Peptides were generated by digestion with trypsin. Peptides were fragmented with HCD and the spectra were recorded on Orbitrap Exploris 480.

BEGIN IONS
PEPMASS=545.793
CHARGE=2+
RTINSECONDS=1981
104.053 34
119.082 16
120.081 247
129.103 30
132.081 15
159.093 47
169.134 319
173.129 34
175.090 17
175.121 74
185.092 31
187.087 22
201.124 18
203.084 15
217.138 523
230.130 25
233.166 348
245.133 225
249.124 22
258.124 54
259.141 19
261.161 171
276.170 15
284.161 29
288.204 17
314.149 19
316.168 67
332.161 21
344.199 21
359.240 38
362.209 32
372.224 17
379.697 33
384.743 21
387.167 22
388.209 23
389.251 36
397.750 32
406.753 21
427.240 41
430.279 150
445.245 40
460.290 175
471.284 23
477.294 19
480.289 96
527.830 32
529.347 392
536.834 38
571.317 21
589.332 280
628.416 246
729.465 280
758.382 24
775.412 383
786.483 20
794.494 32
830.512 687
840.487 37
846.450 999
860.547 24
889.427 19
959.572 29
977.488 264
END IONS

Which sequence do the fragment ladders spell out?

Precursor m/z = 545.793, charge = 2+, neutral mass = 1089.571 Da.

y ions: C-terminus first, starting mass water plus a proton (19.018):
y1 175.121: +156.103 = R
y2 276.170: +101.049 = T
y3 389.251: +113.081 = L/I
y4 460.290: +71.039 = A
y5 589.332: +129.042 = E
y6 775.412: +186.080 = W
y7 846.450: +71.038 = A
y8 977.488: +131.038 = M
From: last y ion; to: whole peptide (MH+); difference: 113.09 = L/I

The b series is read from the N-terminus and starts from a proton (1.007):
b2 245.133: +244.126 = a gap, perhaps F + P, or L/I + M
b3 316.168: +71.035 = A

The peptide comes out as IMAWEALTR, calculated mass 1089.564 Da. The ladders do not distinguish L from I.

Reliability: 99%
Identified fragments: [(104.053, "immonium M"), (159.093, "immonium W"), (175.090, "internal MA-CO"), (175.121, "y1"), (203.084, "internal MA"), (217.138, "a2"), (230.130, "internal AW-CO"), (245.133, "b2"), (258.124, "internal AW"), (259.141, "y2-NH3"), (276.170, "y2"), (316.168, "b3"), (372.224, "y3-NH3"), (379.697, "y6-NH3++"), (387.167, "internal AWE"), (388.209, "y6++"), (389.251, "y3"), (460.290, "y4"), (571.317, "y5-H2O"), (589.332, "y5"), (758.382, "y6-NH3"), (775.412, "y6"), (846.450, "y7"), (977.488, "y8")]
Apparently also in the isolation window: LFTTVVAALR, 2+, precursor 545.84. Ions: b2 261.161, y2 288.204, y3 359.240, b3 362.209, y4 430.279, y5 529.347, y6 628.416, y7 729.465, y8 830.512